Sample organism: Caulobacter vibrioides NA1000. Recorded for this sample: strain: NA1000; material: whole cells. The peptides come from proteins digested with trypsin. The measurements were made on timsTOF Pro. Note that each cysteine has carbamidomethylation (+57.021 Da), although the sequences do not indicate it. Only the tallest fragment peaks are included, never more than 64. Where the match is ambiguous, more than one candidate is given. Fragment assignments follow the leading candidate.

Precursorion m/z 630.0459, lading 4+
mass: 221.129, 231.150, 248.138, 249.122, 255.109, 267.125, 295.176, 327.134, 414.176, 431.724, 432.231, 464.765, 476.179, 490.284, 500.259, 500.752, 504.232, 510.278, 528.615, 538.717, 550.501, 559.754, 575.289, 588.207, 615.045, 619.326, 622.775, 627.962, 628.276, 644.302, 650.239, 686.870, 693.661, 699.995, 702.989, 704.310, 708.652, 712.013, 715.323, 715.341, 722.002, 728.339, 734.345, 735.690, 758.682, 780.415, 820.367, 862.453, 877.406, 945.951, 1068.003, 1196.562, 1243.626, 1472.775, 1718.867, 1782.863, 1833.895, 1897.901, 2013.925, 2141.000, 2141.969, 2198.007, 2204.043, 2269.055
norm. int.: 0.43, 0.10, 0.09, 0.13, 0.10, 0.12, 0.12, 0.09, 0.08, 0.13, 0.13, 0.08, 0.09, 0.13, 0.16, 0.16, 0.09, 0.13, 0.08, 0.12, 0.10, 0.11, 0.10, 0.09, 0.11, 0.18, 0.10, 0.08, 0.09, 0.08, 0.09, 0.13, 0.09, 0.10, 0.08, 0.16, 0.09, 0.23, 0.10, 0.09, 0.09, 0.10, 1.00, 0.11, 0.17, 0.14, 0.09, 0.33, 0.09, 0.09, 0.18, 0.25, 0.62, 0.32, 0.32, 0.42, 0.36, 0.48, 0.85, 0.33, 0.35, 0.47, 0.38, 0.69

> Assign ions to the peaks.
221.129 is a2, 249.122 is b2, 431.724 is y7 2+, 490.284 is y4, 500.259 is y8 2+, 619.326 is y5, 734.345 is y6, 862.453 is y7, 1243.626 is y10, 1472.775 is y12, 1718.867 is y14-CH4SO, 1782.863 is y14, 1833.895 is y15-CH4SO, 1897.901 is y15, 2141.000 is y18, 2198.007 is y19, 2269.055 is y20

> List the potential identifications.
TFAGGADDYM[Oxidation]TKPFHKDEMIAR (0.99)

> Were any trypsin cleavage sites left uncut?
1: after K16.

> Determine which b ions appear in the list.
b2.

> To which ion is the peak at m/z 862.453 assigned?
The peak at m/z 862.453 comes from y7, that is, the last 7 residues (KDEMIAR), charge 1+.